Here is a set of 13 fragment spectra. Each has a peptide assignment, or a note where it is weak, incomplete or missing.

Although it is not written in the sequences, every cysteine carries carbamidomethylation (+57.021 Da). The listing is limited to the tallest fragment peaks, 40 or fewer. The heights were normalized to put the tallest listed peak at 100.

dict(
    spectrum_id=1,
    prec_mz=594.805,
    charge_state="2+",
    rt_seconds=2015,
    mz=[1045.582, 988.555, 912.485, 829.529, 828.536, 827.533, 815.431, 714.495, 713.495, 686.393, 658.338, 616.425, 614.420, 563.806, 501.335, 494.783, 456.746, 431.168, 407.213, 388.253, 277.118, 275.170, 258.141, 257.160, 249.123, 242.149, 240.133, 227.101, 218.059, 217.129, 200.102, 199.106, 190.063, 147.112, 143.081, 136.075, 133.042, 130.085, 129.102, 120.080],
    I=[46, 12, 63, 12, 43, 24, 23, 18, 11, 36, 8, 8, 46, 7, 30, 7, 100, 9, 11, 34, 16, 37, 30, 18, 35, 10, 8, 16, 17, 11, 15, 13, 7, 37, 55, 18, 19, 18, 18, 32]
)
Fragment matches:
- 686.393: y6
- 815.431: y7 +E
- 912.485: y8 +P
- 456.746: y8^2
- 277.118: b2 +FE
- 257.160: y2-17
- 249.123: a2
- 120.080: imm. F
Candidates:
- FEPEANNIRV - good, 90%

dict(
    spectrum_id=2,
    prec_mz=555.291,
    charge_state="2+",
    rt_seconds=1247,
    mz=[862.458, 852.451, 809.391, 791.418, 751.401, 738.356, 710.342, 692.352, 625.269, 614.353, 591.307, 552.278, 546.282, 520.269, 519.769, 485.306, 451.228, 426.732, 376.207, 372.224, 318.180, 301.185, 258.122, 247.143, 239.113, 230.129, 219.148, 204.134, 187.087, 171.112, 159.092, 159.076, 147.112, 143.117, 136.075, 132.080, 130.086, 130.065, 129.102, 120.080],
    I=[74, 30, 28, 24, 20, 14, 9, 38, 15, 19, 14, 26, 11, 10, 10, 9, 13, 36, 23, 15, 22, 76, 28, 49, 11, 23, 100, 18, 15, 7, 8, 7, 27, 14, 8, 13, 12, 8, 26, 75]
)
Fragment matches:
- 147.112: y1 +K
- 204.134: y2 +G
- 301.185: y3 +P
- 372.224: y4 +A
- 485.306: y5 +L
- 614.353: y6 +E
- 751.401: y7 +H
- 376.207: y7^2
- 852.451: y8 +T
- 426.732: y8^2
- 519.769: y9^2 +W
- 258.122: b2 +AW
- 625.269: b5 +THE
- 738.356: b6 +L
- 809.391: b7 +A
- 129.102: y1-18
- 130.086: y1-17
- 230.129: a2
- 546.282: prec-18^2
- 239.113: int TH
- 451.228: int HELA
- 159.092: imm. W
- 520.269: y9^2 M+1
Candidates:
- AWTHELAPGK - firm, 99%

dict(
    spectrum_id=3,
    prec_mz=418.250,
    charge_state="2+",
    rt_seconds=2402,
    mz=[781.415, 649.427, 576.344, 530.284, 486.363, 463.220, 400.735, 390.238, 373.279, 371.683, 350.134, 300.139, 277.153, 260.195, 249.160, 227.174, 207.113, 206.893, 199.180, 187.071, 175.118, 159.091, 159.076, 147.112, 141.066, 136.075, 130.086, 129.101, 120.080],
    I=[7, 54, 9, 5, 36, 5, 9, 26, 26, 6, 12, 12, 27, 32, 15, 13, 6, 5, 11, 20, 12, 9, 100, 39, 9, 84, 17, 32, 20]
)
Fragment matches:
- 147.112: y1 +K
- 260.195: y2 +L
- 373.279: y3 +L
- 486.363: y4 +L
- 649.427: y5 +Y
- 187.071: b2 +GE
- 350.134: b3 +Y
- 463.220: b4 +L
- 129.101: y1-18
- 130.086: y1-17
- 159.076: a2
- 199.180: int LL-28
- 227.174: int LL
- 249.160: int YL-28
- 277.153: int YL
- 390.238: int YLL
- 136.075: imm. Y
Candidates:
- GEYLLLK - fair, 75%
- anything else - speculative, 25%

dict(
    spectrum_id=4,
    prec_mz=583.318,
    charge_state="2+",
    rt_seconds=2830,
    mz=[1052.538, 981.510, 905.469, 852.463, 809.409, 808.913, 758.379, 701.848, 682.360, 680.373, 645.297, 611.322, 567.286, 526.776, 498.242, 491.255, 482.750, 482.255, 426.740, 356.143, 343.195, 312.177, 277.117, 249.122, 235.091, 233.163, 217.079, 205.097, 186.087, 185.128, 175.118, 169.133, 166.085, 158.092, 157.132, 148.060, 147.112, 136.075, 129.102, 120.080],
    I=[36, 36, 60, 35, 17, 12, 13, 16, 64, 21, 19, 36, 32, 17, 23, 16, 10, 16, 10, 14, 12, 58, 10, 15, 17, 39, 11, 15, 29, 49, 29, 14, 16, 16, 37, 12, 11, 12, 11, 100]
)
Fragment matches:
- 147.112: y1 +K
- 905.469: y8
- 1052.538: y9 +F
- 526.776: y9^2
- 129.102: y1-18
- 233.163: a2
- 120.080: imm. F
Candidates:
- IFSEVLCGLK - good, 90%

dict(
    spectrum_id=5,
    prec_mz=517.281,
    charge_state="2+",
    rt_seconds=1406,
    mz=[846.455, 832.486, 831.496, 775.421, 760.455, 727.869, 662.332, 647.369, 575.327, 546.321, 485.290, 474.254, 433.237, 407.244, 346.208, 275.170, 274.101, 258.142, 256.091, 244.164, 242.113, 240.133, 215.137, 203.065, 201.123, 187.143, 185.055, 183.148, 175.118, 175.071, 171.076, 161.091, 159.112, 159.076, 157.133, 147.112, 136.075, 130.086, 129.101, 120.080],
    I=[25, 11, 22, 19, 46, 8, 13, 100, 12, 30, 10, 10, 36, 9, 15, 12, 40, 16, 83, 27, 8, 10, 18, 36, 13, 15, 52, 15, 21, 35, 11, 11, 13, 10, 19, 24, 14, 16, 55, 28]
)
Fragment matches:
- 147.112: y1 +K
- 275.170: y2 +Q
- 346.208: y3 +A
- 433.237: y4 +S
- 546.321: y5 +L
- 647.369: y6 +T
- 760.455: y7 +L
- 831.496: y8 +A
- 203.065: b2 +DS
- 274.101: b3 +A
- 129.101: y1-18
- 130.086: y1-17
- 258.142: y2-17
- 407.244: y8-18^2
- 185.055: b2-18
- 256.091: b3-18
- 175.071: a2
- 159.076: int SA
- 187.143: int LT-28
- 201.123: int LS
- 215.137: int LT
Candidates:
- DSALTLSAQK - firm, 99%

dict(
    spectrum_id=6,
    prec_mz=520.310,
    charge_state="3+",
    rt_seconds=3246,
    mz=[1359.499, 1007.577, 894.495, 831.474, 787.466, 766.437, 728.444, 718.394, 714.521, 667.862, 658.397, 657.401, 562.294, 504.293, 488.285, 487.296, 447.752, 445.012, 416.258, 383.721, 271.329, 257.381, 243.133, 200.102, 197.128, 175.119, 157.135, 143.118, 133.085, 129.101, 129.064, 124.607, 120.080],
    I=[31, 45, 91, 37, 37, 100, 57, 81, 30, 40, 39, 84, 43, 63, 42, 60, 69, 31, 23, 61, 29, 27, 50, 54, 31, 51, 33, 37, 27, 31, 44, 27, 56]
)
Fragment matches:
- 175.119: y1 +R
- 416.258: y3 +QL
- 487.296: y4 +A
- 657.401: y6 +GI
- 728.444: y7 +A
- 718.394: b6
- 831.474: b7 +L
- 120.080: imm. F
Candidates:
- KM[+15.9949]VFPVLAGIAQLR - good, 90%

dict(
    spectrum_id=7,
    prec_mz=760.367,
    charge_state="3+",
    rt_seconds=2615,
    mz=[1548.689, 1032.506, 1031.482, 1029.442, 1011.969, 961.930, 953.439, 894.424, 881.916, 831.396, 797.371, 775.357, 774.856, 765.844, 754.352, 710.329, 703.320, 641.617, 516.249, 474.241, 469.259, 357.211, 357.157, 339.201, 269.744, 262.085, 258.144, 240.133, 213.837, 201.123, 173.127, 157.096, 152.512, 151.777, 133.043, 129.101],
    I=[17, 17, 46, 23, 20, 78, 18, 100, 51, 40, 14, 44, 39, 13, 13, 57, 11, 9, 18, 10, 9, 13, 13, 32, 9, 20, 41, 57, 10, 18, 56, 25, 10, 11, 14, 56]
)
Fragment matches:
- 797.371: y9
- 894.424: y10 +P
- 1031.482: y11 +H
- 516.249: y11^2
- 710.329: y15^2
- 1548.689: y16 +E
- 774.856: y16^2
- 831.396: y17^2 +L
- 881.916: y18^2 +T
- 961.930: y19^2 +C
- 157.096: b2 +GV
- 258.144: b3 +T
- 357.211: b4 +V
- 765.844: y16-18^2
- 240.133: b3-18
- 339.201: b4-18
- 129.101: a2
- 754.352: prec-18^3
- 173.127: int VT-28
- 201.123: int VT
- 262.085: int CT
- 133.043: imm. C(cam)
- 775.357: y16^2 M+1
Candidates:
- GVTVCTLEGSMIHPSGSFTGGGK - good, 90%

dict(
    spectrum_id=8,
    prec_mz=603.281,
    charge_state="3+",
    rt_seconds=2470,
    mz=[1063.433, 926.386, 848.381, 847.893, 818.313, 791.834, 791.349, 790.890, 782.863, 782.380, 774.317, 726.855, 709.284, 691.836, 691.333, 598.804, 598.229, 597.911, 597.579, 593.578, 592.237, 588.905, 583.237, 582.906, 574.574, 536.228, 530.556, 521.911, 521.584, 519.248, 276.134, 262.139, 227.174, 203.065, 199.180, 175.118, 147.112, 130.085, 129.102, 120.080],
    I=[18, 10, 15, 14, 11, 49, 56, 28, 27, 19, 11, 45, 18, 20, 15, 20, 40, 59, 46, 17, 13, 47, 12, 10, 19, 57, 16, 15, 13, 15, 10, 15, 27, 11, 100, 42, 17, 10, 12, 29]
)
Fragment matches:
- 147.112: y1 +K
- 262.139: y2 +D
- 519.248: y4 +WA
- 926.386: y7 +YED
- 1063.433: y8 +H
- 227.174: b2 +LL
- 129.102: y1-18
- 130.085: y1-17
- 709.284: y11-17^2
- 199.180: a2
- 120.080: imm. F
Candidates:
- LLFQNEHYEDWADK - good, 90%

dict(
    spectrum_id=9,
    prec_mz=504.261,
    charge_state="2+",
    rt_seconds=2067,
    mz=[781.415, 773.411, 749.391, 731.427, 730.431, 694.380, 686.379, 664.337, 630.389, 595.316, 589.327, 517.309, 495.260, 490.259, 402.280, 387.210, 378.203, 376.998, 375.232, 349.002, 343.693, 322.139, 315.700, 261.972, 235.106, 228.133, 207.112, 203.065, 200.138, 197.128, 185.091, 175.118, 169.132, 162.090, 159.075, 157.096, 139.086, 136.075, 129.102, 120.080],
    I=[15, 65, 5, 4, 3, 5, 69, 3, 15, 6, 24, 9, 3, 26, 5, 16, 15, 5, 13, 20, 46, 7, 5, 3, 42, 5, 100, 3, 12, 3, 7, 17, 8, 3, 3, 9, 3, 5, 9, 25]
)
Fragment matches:
- 175.118: y1 +R
- 375.232: y3 +SL
- 490.259: y4 +D
- 589.327: y5 +V
- 686.379: y6 +P
- 343.693: y6^2
- 773.411: y7 +S
- 387.210: y7^2
- 235.106: b2 +SF
- 322.139: b3 +S
- 378.203: y7-18^2
- 207.112: a2
- 157.096: int SP-28
- 169.132: int PV-28
- 185.091: int SP
- 197.128: int PV
- 203.065: int DS
- 120.080: imm. F
Candidates:
- SFSPVDSLR - firm, 99%

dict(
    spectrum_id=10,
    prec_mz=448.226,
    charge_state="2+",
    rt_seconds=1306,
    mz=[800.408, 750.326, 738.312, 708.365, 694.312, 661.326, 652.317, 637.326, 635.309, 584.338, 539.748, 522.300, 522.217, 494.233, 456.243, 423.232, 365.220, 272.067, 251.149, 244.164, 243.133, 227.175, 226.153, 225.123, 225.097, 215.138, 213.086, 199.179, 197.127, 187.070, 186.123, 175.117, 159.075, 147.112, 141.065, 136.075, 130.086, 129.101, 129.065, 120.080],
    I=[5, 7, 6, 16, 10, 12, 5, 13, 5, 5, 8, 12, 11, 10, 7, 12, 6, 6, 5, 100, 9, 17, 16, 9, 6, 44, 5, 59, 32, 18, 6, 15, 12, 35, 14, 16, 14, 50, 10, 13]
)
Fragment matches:
- 147.112: y1 +K
- 272.067: b2 +[-17.0265]-QC
- 522.217: b4 +LH
- 635.309: b5 +L
- 129.101: y1-18
- 130.086: y1-17
Candidates:
- [-17.0265]-QCLHLNK - good, 90%

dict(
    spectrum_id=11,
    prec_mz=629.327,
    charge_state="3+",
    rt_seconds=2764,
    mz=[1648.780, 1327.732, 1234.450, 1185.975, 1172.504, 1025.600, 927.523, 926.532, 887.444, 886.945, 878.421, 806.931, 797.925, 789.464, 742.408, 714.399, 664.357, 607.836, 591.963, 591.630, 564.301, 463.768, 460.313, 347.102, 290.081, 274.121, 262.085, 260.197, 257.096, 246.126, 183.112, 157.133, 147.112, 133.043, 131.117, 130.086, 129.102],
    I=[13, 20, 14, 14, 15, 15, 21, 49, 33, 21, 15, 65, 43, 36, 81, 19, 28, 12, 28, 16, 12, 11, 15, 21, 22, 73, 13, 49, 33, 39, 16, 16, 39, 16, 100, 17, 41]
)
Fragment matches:
- 147.112: y1 +K
- 260.197: y2 +L
- 460.313: y4 +TV
- 789.464: y7 +SLE
- 926.532: y8 +H
- 463.768: y8^2
- 1025.600: y9 +V
- 1327.732: y12 +NST
- 664.357: y12^2
- 742.408: y14^2 +GV
- 806.931: y15^2 +E
- 886.945: y16^2 +C
- 591.630: y16^3
- 274.121: b2 +LC
- 129.102: y1-18
- 130.086: y1-17
- 797.925: y15-18^2
- 878.421: y16-17^2
- 246.126: a2
- 262.085: int CE-28
- 290.081: int CE
- 347.102: int CEG
- 133.043: imm. C(cam)
- 591.963: y16^3 M+1
- 887.444: y16^2 M+1
Candidates:
- LCEGVNSTVHSLETVLK - firm, 99%

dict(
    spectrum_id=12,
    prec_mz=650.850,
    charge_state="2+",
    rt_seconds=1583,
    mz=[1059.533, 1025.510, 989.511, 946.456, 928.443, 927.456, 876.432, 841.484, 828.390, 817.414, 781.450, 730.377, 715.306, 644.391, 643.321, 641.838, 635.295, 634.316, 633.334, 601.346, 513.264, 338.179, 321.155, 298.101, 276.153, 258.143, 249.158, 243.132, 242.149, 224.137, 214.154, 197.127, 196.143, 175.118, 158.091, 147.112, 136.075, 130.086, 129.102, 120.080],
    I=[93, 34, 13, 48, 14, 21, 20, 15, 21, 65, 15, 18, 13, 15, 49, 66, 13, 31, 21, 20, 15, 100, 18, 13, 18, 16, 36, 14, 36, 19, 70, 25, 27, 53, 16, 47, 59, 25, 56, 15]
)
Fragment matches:
- 175.118: y1 +R
- 730.377: y6
- 817.414: y7 +S
- 946.456: y8 +E
- 1059.533: y9 +L
- 242.149: b2 +QI
- 158.091: y1-17
- 928.443: y8-18
- 224.137: b2-18
- 214.154: a2
- 641.838: prec-18^2
- 243.132: int LE
Candidates:
- QILESENAQLR - good, 90%

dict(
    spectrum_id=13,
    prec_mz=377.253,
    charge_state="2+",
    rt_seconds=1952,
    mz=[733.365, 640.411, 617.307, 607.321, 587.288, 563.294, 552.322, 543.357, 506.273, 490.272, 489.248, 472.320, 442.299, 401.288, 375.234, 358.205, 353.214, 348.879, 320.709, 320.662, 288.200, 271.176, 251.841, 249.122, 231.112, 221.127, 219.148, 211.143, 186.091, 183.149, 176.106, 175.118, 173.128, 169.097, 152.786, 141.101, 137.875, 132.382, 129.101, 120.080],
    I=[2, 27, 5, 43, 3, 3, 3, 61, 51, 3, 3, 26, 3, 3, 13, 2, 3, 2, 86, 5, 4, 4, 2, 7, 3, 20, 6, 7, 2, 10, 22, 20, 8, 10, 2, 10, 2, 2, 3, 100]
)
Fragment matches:
- 175.118: y1 +R
- 288.200: y2 +I
- 401.288: y3 +L
- 472.320: y4 +A
- 543.357: y5 +A
- 640.411: y6 +P
- 320.709: y6^2
- 211.143: b2 +LP
- 353.214: b4 +AA
- 271.176: y2-17
- 183.149: a2
- 141.101: int PA-28
- 169.097: int PA
Candidates:
- LPAALIR - firm, 99%

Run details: Source species: Caenorhabditis elegans. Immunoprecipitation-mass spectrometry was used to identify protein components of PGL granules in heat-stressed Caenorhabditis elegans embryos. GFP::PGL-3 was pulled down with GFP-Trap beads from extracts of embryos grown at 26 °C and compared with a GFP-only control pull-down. Sample conditions: material: embryos; treatment: heat stress (26 °C); extract: GFP-Trap immunoprecipitation. Proteins were proteolysed with trypsin. The mass spectrometer used was Orbitrap Exploris 480, with HCD as the fragmentation method.